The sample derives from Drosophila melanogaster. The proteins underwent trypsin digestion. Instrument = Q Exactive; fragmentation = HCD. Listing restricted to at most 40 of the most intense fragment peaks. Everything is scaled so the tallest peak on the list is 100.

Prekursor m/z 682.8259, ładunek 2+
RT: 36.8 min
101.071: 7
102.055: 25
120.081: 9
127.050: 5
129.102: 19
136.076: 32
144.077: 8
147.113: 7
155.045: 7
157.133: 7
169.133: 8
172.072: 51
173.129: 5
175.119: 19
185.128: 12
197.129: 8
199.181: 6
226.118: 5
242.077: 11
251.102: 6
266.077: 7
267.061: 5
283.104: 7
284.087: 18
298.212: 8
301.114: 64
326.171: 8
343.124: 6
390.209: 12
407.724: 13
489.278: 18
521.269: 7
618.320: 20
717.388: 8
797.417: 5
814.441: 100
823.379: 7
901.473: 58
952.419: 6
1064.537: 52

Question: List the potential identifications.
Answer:
1. NGEYSPVEVTNR - 0.99

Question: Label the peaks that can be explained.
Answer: y7 814.44, b3 301.11, y8 901.47, y9 1064.54, b2 172.07, Imm-Y 136.08, Imm-E 102.06, y5 618.32, y1 175.12, b3-NH3 284.09, y4 489.28, y7++ 407.72, y3 390.21, y6 717.39, internal-PVE 326.17, a2 144.08, internal-PV 197.13, internal-PV-CO 169.13, b2-NH3 155.05, b3-H2O 283.10, internal-YS 251.10, y7-NH3 797.42